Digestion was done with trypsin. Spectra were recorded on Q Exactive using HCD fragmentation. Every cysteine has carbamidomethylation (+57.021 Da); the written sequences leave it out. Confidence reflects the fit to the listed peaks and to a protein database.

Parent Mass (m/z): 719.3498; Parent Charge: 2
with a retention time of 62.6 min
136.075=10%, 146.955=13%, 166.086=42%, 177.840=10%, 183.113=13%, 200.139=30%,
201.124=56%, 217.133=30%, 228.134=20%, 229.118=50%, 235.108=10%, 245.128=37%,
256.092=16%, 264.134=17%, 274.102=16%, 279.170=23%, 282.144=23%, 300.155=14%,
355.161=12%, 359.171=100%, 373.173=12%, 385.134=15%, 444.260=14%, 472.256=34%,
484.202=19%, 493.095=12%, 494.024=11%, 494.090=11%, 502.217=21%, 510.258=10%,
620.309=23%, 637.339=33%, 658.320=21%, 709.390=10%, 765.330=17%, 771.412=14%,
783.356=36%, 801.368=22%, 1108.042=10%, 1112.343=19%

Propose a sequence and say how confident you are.
VEGSEPTTPFNLF [very high, 99%]

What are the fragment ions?
mz,ion
166.086,y1+ +F
279.170,y2+ +L
637.339,y5+ +PFN
229.118,b2+ +VE
373.173,b4+ +GS
502.217,b5+ +E
801.368,b8+ +PTT
620.309,y5-NH3+
355.161,b4-H2O+
484.202,b5-H2O+
783.356,b8-H2O+
201.124,a2+
256.092,int. EGS-H2O
274.102,int. EGS
282.144,int. PTT-H2O
300.155,int. PTT
359.171,int. PFN
472.256,int. PFNL
658.320,int. PTTPFN